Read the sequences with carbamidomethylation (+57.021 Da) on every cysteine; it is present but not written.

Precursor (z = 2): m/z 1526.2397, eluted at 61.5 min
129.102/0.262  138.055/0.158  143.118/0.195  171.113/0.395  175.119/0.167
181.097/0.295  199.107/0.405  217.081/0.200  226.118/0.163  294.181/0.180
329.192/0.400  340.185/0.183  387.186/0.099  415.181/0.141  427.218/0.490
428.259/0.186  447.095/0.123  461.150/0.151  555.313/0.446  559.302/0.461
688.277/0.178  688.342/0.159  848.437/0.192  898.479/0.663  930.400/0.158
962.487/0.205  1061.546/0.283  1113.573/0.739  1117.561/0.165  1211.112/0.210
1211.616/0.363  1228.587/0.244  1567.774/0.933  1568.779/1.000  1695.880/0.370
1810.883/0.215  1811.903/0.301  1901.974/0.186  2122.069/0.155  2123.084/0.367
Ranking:
- GLTDEDGLEPTIDKPLEDSQPLEMVGPR [99%]
PTMs: none; Chemical formula: C130H211N33O49S; Theoretical neutral mass: 3050.4754 Da; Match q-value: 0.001; Source protein: Inter-alpha-trypsin inhibitor heavy chain H1 (Itih1, Q61702); Position in protein: 610-637; Taxon: Mus musculus; Neutral mass: 3050.465 Da; Residues whose order the peaks leave open: G1-L2, T3-D4, E5-D6, L8-E9, P10-T11, P15-E17, S19-Q20, P21-L22, G26-P27
Peak assignments: 175.119 -> y_1; 329.192 -> y_3; 428.259 -> y_4; 559.302 -> y_5; 688.342 -> y_6; 898.479 -> y_8; 1113.573 -> y_10; 1228.587 -> y_11; 1567.774 -> y_14; 1695.880 -> y_15; 848.437 -> y_15^2; 1810.883 -> y_16; 962.487 -> y_17^2; 2122.069 -> y_19; 1061.546 -> y_19^2; 1211.112 -> y_22^2; 171.113 -> b_2; 387.186 -> b_4; 688.277 -> b_7; 930.400 -> b_9; 1117.561 -> y_20-17^2; 143.118 -> a_2; 181.097 -> internal PT-18; 199.107 -> internal PT; 217.081 -> internal TD; 226.118 -> internal QP; 340.185 -> internal LEP; 415.181 -> internal EDGL; 427.218 -> internal PTID; 461.150 -> internal TDED; 555.313 -> internal PTIDK; 1211.616 -> y_22^2 iso1; 1568.779 -> y_14 iso1; 2123.084 -> y_19 iso1

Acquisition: The specimen is from Mus musculus. The sample: strain: CD1; material: plasma; extract: heparin-bound fraction; health: normal pancreas. The enzyme used for digestion was trypsin. For these measurements the instrument was Q Exactive.